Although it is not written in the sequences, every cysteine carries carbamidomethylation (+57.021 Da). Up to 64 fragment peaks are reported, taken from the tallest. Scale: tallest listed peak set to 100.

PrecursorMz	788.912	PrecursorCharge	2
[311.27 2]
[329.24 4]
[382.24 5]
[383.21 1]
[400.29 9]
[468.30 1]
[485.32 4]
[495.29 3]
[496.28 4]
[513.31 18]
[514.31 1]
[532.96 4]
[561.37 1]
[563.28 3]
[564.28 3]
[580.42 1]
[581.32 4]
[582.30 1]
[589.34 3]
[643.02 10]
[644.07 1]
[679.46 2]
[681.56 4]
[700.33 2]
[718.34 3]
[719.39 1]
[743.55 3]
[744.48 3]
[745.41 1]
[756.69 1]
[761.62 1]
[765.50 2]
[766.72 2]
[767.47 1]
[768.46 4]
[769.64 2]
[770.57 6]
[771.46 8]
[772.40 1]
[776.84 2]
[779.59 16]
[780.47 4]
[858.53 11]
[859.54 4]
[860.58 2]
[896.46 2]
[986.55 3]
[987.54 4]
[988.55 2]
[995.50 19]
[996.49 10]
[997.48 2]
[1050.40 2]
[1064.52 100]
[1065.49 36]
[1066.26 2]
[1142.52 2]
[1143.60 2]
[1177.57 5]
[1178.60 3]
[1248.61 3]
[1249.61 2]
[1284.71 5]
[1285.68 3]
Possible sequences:
#1 SQIAIPAQGM[Oxidation]IEFR: very strong
Molecular formula: C69H113N19O21S | Calculated mass: 1575.8079 Da | Backbone bonds with an ion: 4 of 13 | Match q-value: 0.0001 | Protein's organism: Magallana gigas | Order not fixed by the main ion series: S1-I3, P6-Q8, G9-R14
Assigned peaks:
[311.27 2] [?]
[329.24 4] [b3]
[382.24 5] [b4-18]
[383.21 1] [?]
[400.29 9] [b4]
[468.30 1] [?]
[485.32 4] [a5]
[495.29 3] [b5-18]
[496.28 4] [b5-17]
[513.31 18] [b5]
[514.31 1] [b5 iso1]
[532.96 4] [y9(2+)]
[561.37 1] [?]
[563.28 3] [?]
[564.28 3] [?]
[580.42 1] [?]
[581.32 4] [?]
[582.30 1] [?]
[589.34 3] [y10(2+)]
[643.02 10] [?]
[644.07 1] [?]
[679.46 2] [?]
[681.56 4] [?]
[700.33 2] [?]
[718.34 3] [?]
[719.39 1] [?]
[743.55 3] [?]
[744.48 3] [?]
[745.41 1] [?]
[756.69 1] [?]
[761.62 1] [?]
[765.50 2] [?]
[766.72 2] [?]
[767.47 1] [?]
[768.46 4] [y6]
[769.64 2] [y6 iso1]
[770.57 6] [?]
[771.46 8] [?]
[772.40 1] [?]
[776.84 2] [?]
[779.59 16] [parent-18(2+)]
[780.47 4] [?]
[858.53 11] [?]
[859.54 4] [?]
[860.58 2] [?]
[896.46 2] [?]
[986.55 3] [?]
[987.54 4] [?]
[988.55 2] [?]
[995.50 19] [b10-18]
[996.49 10] [?]
[997.48 2] [?]
[1050.40 2] [?]
[1064.52 100] [y9]
[1065.49 36] [y9 iso1]
[1066.26 2] [?]
[1142.52 2] [?]
[1143.60 2] [?]
[1177.57 5] [y10]
[1178.60 3] [y10 iso1]
[1248.61 3] [y11]
[1249.61 2] [y11 iso1]
[1284.71 5] [?]
[1285.68 3] [?]

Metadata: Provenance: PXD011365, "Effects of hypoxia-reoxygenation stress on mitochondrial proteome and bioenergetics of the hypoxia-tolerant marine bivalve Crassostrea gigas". The sample was taken from Magallana gigas. Sample details: material: gill mitochondria; extract: phosphoprotein-enriched mitochondrial proteins. The proteins had been digested by trypsin. Fragmentation technique: CID. Fragment tolerance: 0.5 m/z.